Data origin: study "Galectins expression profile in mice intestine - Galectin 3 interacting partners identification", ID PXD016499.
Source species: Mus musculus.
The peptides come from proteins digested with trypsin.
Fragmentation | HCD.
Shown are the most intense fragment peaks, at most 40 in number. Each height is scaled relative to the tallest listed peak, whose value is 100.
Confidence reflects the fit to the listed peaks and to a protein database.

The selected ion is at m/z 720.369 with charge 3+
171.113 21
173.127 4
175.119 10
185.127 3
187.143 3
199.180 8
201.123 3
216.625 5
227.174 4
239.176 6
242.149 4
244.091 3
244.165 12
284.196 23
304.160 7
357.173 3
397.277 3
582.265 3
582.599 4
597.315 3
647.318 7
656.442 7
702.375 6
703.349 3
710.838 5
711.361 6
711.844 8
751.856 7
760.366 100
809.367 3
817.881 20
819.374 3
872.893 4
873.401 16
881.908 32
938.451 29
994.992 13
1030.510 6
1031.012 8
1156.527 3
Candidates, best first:
1) VALLQDPEFYEHRKEER (99%)
Explained intensity: 81% | Bond coverage: 10 of 16 | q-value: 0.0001 | Observed mass: 2158.085 Da | Residues whose order the peaks leave open: F9-E15
Annotated peaks:
171.113 21 b2
173.127 4 ?
175.119 10 y1
185.127 3 int. AL
187.143 3 ?
199.180 8 int. LL-28
201.123 3 ?
216.625 5 ?
227.174 4 int. LL
239.176 6 ?
242.149 4 int. LQ
244.091 3 int. QD
244.165 12 ?
284.196 23 b3
304.160 7 y2
357.173 3 int. LQD
397.277 3 b4
582.265 3 ?
582.599 4 ?
597.315 3 ?
647.318 7 y9^2+
656.442 7 ?
702.375 6 ?
703.349 3 ?
710.838 5 ?
711.361 6 ?
711.844 8 y10^2+
751.856 7 y11-17^2+
760.366 100 y11^2+
809.367 3 y12-17^2+
817.881 20 y12^2+
819.374 3 ?
872.893 4 ?
873.401 16 y13-17^2+
881.908 32 y13^2+
938.451 29 y14^2+
994.992 13 y15^2+
1030.510 6 y16^2+
1031.012 8 y16^2+ iso1
1156.527 3 ?